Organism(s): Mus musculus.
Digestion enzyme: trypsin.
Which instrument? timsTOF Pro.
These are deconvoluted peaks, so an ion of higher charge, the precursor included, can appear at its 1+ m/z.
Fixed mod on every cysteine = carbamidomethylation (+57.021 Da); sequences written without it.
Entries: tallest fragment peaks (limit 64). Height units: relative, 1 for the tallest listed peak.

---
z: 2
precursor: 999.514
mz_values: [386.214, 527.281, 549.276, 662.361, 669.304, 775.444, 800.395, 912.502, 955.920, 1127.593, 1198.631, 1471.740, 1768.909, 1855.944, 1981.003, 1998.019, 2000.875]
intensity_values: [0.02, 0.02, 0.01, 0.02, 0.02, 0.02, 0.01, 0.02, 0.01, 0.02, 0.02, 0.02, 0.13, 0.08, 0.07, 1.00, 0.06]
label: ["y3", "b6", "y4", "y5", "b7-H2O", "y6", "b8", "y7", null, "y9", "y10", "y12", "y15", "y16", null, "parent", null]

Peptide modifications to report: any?
No, there is none to report.

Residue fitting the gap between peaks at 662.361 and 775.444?
The difference is 113.083, which corresponds to leucine or isoleucine (L/I), residue mass 113.084.

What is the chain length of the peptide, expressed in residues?
Length: 18 residues.

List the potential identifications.
  AASPSICIANTHLLYNPR, probability 99%